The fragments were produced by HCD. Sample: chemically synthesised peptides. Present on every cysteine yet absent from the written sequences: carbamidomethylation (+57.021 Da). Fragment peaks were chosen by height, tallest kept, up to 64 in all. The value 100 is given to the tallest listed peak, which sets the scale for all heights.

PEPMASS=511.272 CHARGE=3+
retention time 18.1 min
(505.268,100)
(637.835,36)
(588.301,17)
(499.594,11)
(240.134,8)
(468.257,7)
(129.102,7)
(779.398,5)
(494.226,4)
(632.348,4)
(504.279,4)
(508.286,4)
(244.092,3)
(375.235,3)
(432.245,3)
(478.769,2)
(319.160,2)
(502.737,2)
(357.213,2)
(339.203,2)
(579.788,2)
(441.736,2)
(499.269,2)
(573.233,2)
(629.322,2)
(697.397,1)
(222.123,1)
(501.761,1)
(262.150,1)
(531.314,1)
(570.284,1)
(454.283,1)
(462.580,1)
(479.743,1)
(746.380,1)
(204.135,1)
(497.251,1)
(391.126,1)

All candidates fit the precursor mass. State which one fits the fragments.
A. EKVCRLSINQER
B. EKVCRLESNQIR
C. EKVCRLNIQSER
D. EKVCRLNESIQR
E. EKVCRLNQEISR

Selected: E, EKVCRLNQEISR.

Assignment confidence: 0.99
Annotation:
m/z 240.13: b2-H2O
m/z 262.15: y2
m/z 339.20: b3-H2O
m/z 357.21: b3
m/z 375.24: y3
m/z 441.74: b7-H2O++
m/z 468.26: y11+++
m/z 504.28: y4
m/z 505.27: precursor-H2O+++
m/z 508.29: y8++
m/z 570.28: b9-H2O++
m/z 579.79: y9-NH3++
m/z 588.30: y9++
m/z 629.32: y10-NH3++
m/z 637.84: y10++
m/z 746.38: y6